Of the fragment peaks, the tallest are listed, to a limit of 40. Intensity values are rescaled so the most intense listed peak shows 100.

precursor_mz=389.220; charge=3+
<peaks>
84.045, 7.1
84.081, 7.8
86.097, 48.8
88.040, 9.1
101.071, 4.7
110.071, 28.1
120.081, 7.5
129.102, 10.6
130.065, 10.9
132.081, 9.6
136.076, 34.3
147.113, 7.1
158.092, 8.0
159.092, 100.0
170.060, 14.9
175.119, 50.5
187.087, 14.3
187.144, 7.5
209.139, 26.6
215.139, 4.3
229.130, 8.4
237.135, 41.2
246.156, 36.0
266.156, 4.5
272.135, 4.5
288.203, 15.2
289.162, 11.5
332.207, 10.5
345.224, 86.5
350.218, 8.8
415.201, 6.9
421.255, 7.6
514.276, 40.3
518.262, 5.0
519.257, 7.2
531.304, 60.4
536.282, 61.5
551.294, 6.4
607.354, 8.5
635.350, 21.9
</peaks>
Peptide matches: {"HVLADVWVAR": 0.99}
Modifications: none | Calculated monoisotopic mass: 1164.6404 Da | Matched intensity: 77% | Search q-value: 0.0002 | Organism: Nematostella vectensis | Observed mass: 1164.638 Da | Stretches of unproven order: H1-V2
Ion assignments:
159.092  immonium W
345.224  y3
536.282  b5
531.304  y4
175.119  y1
86.097  immonium L/I
237.135  b2
514.276  y4-NH3
246.156  y2
110.071  immonium H
209.139  a2
635.350  b6
332.207  b3-H2O
88.040  immonium D
350.218  b3
607.354  a6
229.130  y2-NH3
158.092  y1-NH3
421.255  b4
266.156  y4++

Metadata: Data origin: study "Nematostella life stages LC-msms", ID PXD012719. The sample under study is from Nematostella vectensis. Proteins were subjected to digestion with trypsin. Instrument: Q Exactive. Processing: isotope clusters collapsed and converted to charge 1; other peaks left as measured.